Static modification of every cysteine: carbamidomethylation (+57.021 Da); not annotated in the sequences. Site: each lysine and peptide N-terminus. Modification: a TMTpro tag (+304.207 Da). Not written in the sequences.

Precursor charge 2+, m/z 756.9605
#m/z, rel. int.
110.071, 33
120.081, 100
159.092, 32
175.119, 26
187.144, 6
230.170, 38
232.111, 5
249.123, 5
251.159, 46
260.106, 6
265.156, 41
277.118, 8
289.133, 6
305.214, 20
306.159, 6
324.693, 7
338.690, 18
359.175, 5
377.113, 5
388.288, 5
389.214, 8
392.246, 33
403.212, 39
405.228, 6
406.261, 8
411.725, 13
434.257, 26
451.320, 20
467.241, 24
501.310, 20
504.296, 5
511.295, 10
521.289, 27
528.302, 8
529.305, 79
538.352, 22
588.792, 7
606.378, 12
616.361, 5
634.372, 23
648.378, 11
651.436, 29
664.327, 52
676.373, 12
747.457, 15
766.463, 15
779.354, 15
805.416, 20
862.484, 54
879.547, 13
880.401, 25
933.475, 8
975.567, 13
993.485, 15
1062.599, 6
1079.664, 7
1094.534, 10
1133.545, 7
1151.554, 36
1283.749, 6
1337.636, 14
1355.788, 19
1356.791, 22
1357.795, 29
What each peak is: y1 +K 451.320, y2 +S 538.352, y3 +L 651.436, y4 +D 766.463, y5 +L 879.547, y7 +SI 1079.664, b1 +E 434.257, b2 +S 521.289, b3 +I 634.372, b4 +L 747.457, b5 +D 862.484, b6 +L 975.567, b7 +S 1062.599, b3-H2O 616.361, a1 406.261, a3 606.378, tag ion 305.214
Likeliest peptide: ESILDLSK
Conf.: high
Other candidates: none in contention
Modified residues: only the fixed ones; Calculated mass: 1511.9056 Da; Error: +0.6 ppm; Share of listed intensity explained: 25%; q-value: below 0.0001; Protein match: U6 snRNA-associated Sm-like protein LSm7 (LSM7, Q9UK45); Protein's organism: Homo sapiens; Measured neutral mass: 1511.906 Da
Likely co-fragmented peptide: SHFEQWGTLTDCVVMR (3+), giving y1 175.119, y2 306.159, y3 405.228, y4 504.296, b2 529.305, y5 664.327, b3 676.373, y6 779.354, b4 805.416, y7 880.401, b5 933.475, y8 993.485, y9 1094.534, y10 1151.554, y11 1337.636

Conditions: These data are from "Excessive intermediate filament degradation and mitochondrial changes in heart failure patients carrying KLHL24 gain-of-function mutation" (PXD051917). The sample was taken from Homo sapiens. The digesting enzyme was trypsin. Tandem mass spectra were obtained on Orbitrap Exploris 480 by means of HCD fragmentation.